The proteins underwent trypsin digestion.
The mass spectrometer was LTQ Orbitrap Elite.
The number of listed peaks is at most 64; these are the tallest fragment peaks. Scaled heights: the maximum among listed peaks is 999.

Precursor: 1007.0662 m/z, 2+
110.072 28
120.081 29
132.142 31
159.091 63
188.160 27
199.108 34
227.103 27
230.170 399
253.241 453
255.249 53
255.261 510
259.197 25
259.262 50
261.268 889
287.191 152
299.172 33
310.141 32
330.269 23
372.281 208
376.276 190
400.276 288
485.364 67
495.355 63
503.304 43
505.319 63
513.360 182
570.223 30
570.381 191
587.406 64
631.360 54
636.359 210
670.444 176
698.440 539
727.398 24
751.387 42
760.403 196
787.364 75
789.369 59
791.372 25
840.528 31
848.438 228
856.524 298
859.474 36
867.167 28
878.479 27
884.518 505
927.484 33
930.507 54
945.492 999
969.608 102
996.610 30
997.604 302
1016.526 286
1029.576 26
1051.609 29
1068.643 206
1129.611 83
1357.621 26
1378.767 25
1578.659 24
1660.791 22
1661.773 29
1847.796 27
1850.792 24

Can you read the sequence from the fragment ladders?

The precursor ion (m/z 1007.0662, charge 2+) has a neutral mass of 2012.118 Da.

The y ions, taken from the C-terminus, build up from water plus a proton (19.018):
y1 376.276: +357.258 = K(+229.16)
y2 505.319: +129.043 = E
y3 636.359: +131.040 = M
y4 751.387: +115.028 = D
y5 848.438: +97.051 = P
y6 945.492: +97.054 = P
y7 1016.526: +71.034 = A
y8 1129.611: +113.085 = L/I
What remains between the final y ion and the whole peptide (MH+)? 883.51 = unidentified residues

b-ion ladder, read starting at the N-terminus, from a single proton (1.007):
b1 287.191: +286.184 = G with the terminal +229.16
b2 400.276: +113.085 = L/I
b3 513.360: +113.084 = L/I
b4 570.381: +57.021 = G
b5 698.440: +128.059 = Q
b6 884.518: +186.078 = W
b7 997.604: +113.086 = L/I
b8 1068.643: +71.039 = A

[+229.1629]-GILGQWIAPPDMEK[+229.1629] matches; calculated mass 2012.117 Da. Note that the steps do not separate L from I.

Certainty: near certain
Assigned peaks: 945.49 y6 | 698.44 b5 | 884.52 b6 | 230.17 intact tag | 997.60 b7 | 856.52 a6 | 400.28 b2 | 1016.53 y7 | 848.44 y5 | 636.36 y3 | 372.28 a2 | 1068.64 b8 | 570.38 b4 | 376.28 y1 | 513.36 b3 | 670.44 a5 | 287.19 b1 | 969.61 a7 | 1129.61 y8 | 485.36 a3 | 505.32 y2 | 159.09 imm(W) | 495.36 b3-H2O | 751.39 y4 | 299.17 int. LGQ | 927.48 y6-H2O | 310.14 int. PPD | 570.22 int. PPDME | 1051.61 b8-NH3 | 259.20 a1